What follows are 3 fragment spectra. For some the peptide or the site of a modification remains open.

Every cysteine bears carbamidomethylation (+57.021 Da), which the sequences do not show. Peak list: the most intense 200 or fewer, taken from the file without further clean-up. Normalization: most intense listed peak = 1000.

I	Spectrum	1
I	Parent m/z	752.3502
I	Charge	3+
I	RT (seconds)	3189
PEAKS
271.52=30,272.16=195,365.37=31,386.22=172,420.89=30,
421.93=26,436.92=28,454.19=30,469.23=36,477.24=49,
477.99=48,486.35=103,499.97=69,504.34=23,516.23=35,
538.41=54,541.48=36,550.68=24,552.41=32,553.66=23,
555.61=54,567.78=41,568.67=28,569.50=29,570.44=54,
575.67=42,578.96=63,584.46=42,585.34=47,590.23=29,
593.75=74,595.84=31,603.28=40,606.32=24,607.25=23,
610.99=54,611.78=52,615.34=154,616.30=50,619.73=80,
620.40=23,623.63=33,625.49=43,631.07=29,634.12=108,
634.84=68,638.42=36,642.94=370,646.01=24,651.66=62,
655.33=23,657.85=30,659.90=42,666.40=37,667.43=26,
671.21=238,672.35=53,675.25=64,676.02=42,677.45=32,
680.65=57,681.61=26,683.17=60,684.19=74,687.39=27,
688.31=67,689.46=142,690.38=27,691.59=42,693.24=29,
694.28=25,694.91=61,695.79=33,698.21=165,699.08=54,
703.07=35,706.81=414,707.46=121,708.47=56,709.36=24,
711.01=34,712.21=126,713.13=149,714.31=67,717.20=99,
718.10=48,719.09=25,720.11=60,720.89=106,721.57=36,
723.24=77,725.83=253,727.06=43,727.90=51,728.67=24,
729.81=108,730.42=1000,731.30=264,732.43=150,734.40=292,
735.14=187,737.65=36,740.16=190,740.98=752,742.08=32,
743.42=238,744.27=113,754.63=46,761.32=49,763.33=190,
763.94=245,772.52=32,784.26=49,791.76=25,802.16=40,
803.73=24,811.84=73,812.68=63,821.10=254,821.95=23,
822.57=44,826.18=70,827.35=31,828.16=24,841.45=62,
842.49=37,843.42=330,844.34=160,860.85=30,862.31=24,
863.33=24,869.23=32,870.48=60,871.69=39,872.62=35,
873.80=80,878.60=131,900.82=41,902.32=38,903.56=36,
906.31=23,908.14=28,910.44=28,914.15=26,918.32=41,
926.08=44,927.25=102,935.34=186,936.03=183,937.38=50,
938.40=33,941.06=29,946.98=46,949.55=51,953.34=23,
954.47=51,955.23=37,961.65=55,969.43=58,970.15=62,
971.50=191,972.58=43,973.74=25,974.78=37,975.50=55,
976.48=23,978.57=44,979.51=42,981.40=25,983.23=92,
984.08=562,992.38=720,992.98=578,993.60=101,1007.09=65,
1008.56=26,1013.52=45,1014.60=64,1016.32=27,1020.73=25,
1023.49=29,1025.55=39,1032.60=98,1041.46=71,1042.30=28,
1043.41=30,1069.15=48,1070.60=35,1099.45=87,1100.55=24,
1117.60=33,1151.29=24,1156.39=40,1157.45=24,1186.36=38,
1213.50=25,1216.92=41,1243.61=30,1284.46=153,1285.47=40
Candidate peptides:
1) NLHQSNFS(fo)LSGAQIDDNNPR - 0.40
2) NLHQSNFSLS(fo)GAQIDDNNPR - 0.25
3) (fo)-NLHQSNFSLSGAQIDDNNPR - 0.15
4) NLHQS(fo)NFSLSGAQIDDNNPR - 0.10
The site of the modification is ambiguous.
Ions assigned (best match):
272.16,y2
386.22,y3
486.35,y8++
615.34,y5
616.30,y5 M+1
642.94,b12++
706.81,b13++
730.42,y6
731.30,y6 M+1
763.33,b14++
821.10,b15++
841.45,b7
842.49,b7 M+1
843.42,y7
844.34,y7 M+1
878.60,b16++
935.34,b17++
971.50,y8
972.58,y8 M+1
992.38,b18++
1099.45,y10
1100.55,y10 M+1

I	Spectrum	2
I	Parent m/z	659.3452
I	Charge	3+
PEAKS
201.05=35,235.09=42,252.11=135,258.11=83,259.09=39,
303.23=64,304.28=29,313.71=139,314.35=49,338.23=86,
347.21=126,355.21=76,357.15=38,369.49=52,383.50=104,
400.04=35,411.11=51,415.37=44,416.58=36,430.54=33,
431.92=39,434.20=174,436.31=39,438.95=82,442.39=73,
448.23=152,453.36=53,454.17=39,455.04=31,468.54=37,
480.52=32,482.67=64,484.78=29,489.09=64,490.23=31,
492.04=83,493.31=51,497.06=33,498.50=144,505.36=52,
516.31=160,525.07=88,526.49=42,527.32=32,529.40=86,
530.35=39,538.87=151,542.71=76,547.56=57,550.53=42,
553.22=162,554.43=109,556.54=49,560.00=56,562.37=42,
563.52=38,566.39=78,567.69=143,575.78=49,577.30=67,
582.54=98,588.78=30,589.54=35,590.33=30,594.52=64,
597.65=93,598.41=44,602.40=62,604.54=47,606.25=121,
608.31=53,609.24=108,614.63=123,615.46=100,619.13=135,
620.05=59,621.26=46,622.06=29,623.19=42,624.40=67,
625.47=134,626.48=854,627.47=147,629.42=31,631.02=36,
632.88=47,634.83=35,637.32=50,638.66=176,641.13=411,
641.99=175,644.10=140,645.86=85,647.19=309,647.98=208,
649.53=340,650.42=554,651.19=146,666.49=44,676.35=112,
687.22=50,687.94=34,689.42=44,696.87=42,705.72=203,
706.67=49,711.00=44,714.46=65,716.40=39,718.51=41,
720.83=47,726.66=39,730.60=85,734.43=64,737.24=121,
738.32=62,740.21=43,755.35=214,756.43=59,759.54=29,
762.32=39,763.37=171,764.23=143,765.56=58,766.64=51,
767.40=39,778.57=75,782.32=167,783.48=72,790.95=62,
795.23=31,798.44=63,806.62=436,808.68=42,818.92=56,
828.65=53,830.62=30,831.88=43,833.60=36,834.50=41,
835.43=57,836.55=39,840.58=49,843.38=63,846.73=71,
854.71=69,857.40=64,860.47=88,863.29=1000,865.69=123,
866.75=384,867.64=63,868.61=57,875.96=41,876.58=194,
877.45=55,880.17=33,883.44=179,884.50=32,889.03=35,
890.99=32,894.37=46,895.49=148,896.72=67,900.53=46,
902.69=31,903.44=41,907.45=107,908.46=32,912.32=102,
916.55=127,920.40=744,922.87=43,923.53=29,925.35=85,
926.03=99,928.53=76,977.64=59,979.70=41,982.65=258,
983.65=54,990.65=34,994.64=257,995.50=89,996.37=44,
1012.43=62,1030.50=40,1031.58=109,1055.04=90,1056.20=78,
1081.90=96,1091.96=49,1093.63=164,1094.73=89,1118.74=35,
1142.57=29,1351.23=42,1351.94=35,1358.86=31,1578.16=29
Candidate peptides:
1) HNLSN(deam)GSALVVQEPPREK - 0.90
Precursor mass error: +0.7 ppm; Share of listed intensity explained: 33%
Ions assigned:
252.11,b2
258.11,y2-H2O
313.71,y5++
434.20,b4-H2O
448.23,b9++
492.04,y8++
529.40,y4
530.35,y4 M+1
606.25,b6-H2O
626.48,y5
627.47,y5 M+1
705.72,y13++
755.35,y6
756.43,y6 M+1
763.37,y14++
782.32,b8
783.48,b8 M+1
806.62,y15++
863.29,y16++
883.44,y7
884.50,y7 M+1
895.49,b9
920.40,y17++
982.65,y8
983.65,y8 M+1
994.64,b10
995.50,b10 M+1
1093.63,b11
1094.73,b11 M+1

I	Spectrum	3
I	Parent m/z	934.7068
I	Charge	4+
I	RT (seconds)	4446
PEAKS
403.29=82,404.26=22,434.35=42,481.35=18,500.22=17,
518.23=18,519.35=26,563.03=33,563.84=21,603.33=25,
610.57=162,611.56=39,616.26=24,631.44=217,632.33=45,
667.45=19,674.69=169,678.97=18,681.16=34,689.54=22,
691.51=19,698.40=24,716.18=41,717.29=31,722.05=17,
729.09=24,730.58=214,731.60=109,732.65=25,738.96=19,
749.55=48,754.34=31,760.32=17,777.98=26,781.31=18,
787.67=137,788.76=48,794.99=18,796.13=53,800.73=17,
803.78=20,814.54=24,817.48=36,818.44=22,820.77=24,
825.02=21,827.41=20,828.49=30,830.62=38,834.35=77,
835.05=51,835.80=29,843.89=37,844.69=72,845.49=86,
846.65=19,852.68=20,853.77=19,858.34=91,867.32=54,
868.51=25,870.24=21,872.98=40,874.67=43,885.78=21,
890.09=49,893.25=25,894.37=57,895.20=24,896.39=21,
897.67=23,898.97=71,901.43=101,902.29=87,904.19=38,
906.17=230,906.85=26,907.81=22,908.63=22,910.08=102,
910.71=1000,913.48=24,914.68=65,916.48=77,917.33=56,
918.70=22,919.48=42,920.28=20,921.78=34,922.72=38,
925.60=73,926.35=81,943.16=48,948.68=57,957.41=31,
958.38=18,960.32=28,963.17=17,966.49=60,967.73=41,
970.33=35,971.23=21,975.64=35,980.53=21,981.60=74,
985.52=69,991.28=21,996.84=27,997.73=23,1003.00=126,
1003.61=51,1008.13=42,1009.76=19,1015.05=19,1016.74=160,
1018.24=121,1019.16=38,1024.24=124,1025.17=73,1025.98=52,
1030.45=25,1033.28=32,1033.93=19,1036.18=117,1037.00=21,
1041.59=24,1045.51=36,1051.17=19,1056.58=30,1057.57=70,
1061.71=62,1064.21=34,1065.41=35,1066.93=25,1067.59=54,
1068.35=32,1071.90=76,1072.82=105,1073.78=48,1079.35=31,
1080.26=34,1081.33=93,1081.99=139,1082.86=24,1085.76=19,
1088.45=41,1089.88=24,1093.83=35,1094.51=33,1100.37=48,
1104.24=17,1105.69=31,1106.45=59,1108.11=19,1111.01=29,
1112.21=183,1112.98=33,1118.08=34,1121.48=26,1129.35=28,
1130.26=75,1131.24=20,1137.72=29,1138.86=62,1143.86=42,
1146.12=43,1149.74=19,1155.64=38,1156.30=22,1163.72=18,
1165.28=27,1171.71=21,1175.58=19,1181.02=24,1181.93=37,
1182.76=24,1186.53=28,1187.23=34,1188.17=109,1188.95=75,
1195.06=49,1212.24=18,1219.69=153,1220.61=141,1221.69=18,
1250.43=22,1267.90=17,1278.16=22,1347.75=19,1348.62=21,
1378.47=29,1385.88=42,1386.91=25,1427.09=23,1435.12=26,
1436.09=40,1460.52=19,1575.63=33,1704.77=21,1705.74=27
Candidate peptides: no reliable match

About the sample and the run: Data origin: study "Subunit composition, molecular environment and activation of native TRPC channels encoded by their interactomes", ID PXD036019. The study covers Mus musculus and Rattus norvegicus. Digestion enzyme: trypsin. Fragment masses are of low resolution, good to about 0.5 m/z.